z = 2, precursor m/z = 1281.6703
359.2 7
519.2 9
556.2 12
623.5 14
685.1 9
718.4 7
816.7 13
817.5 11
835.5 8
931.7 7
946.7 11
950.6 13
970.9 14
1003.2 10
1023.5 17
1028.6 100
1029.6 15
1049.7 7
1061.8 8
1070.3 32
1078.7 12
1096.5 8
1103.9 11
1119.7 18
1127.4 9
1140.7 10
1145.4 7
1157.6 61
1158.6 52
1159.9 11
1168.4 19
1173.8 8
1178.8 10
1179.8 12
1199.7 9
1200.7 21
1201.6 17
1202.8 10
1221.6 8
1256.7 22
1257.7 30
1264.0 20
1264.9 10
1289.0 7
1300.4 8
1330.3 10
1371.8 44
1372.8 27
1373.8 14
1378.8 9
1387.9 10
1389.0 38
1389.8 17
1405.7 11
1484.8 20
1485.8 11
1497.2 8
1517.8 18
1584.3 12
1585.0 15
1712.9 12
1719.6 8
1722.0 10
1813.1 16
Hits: {"QVEPTPVVEVIDVEPDTLQDAIR": "99%"}
Mods: none | Intensity explained: 44% | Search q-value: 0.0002 | Protein match: 40S ribosomal protein S12 (Tb10.6k15.2050, Q38AC1) | Position in protein: 10-32
Assignments:
359.2 7 y3
519.2 9 none
556.2 12 none
623.5 14 none
685.1 9 none
718.4 7 none
816.7 13 none
817.5 11 none
835.5 8 none
931.7 7 y8
946.7 11 none
950.6 13 none
970.9 14 none
1003.2 10 none
1023.5 17 none
1028.6 100 y9
1029.6 15 y9+i
1049.7 7 none
1061.8 8 b10-NH3
1070.3 32 none
1078.7 12 b10
1096.5 8 none
1103.9 11 y20^2
1119.7 18 none
1127.4 9 none
1140.7 10 none
1145.4 7 none
1157.6 61 y10
1158.6 52 y10+i
1159.9 11 none
1168.4 19 y21^2
1173.8 8 b11-H2O
1178.8 10 none
1179.8 12 none
1199.7 9 none
1200.7 21 none
1201.6 17 none
1202.8 10 none
1221.6 8 none
1256.7 22 y11
1257.7 30 none
1264.0 20 none
1264.9 10 none
1289.0 7 none
1300.4 8 none
1330.3 10 none
1371.8 44 y12
1372.8 27 y12+i
1373.8 14 none
1378.8 9 none
1387.9 10 none
1389.0 38 none
1389.8 17 none
1405.7 11 b13
1484.8 20 y13
1485.8 11 y13+i
1497.2 8 none
1517.8 18 b14-NH3
1584.3 12 none
1585.0 15 none
1712.9 12 y15
1719.6 8 none
1722.0 10 none
1813.1 16 none

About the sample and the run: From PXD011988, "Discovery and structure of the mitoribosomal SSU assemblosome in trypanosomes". Organism: Trypanosoma brucei brucei TREU927. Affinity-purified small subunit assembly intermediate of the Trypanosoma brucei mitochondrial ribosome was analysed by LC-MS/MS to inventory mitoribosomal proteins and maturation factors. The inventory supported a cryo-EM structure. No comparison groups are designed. Sample details: strain: TREU927; material: affinity-purified mitoribosomal small subunit assembly intermediate. Proteins were subjected to digestion with trypsin. The mass spectrometer used for acquisition was LTQ Orbitrap Elite. Fragments were measured at unit resolution, so match them within 0.5 m/z.